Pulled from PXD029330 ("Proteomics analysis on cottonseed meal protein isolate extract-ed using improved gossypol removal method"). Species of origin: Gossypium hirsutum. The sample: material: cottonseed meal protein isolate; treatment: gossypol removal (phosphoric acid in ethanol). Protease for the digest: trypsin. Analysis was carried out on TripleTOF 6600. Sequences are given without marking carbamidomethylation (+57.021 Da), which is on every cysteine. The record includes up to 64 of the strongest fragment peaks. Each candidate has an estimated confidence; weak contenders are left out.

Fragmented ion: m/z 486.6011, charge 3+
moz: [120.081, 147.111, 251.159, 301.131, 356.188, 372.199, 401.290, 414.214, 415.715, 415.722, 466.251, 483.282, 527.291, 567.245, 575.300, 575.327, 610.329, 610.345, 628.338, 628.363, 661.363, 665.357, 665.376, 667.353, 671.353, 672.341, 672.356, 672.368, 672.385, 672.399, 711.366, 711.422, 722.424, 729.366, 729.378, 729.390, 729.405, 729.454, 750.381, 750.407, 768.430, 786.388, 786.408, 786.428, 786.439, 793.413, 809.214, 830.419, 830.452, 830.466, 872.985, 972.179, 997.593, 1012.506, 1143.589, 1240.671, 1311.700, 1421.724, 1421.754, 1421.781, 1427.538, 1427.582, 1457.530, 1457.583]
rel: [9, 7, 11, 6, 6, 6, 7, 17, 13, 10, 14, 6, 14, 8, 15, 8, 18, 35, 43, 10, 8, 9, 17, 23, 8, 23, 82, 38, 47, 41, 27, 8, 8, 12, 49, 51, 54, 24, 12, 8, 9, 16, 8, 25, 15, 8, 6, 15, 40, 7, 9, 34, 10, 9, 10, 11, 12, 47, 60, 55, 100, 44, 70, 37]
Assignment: IHYLTTGPEIWK (prob. 98%)
PTMs: none; Molecular formula: C70H104N16O18; Theoretical neutral mass: 1456.7715 Da; Precursor mass error: +6.9 ppm; Bond coverage: 8 of 11; Order not fixed by the main ion series: I1-Y3, I10-W11
Explained peaks:
- y1, 147.111
- b6-H2O^2, 356.188
- b3, 414.214
- y7^2, 415.722
- y8^2, 466.251
- b4, 527.291
- y4, 575.327
- b5-H2O, 610.329
- b5, 628.338
- y5, 672.368
- b6, 729.390
- b7, 786.408
- y7, 830.452
- b9, 1012.506